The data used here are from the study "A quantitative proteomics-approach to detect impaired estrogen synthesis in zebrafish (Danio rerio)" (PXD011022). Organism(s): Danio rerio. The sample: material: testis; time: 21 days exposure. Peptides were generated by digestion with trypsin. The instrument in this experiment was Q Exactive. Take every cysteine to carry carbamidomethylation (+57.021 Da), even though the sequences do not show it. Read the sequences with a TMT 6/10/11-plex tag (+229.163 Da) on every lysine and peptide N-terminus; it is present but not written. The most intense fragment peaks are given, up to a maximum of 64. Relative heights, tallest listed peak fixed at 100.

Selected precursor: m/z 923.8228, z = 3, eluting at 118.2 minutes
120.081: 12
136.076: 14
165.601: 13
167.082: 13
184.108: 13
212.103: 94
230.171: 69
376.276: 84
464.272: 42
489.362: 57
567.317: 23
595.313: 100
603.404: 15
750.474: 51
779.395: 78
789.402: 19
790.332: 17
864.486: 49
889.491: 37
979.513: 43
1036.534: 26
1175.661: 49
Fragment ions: 376.276 -> y(1)+, 489.362 -> y(2)+, 603.404 -> y(3)+, 750.474 -> y(4)+, 1175.661 -> y(8)+, 464.272 -> b(2)+, 595.313 -> b(3)+, 779.395 -> b(5)+, 979.513 -> b(7)+, 1036.534 -> b(8)+, 567.317 -> a(3)+, 184.108 -> PN-CO internal, 212.103 -> PN internal, 120.081 -> imm(F), 230.171 -> tag ion
Peptide candidates:
- FSMPSISGPNFSLPNVDFNLK [0.99]
PTMs: only the fixed ones
Mass error: -5.3 ppm
Matched intensity: 82%
Cleavages seen: 10 of 20
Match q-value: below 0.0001
Source protein: AHNAK nucleoprotein (ahnak, F1QZ50)
Species: Danio rerio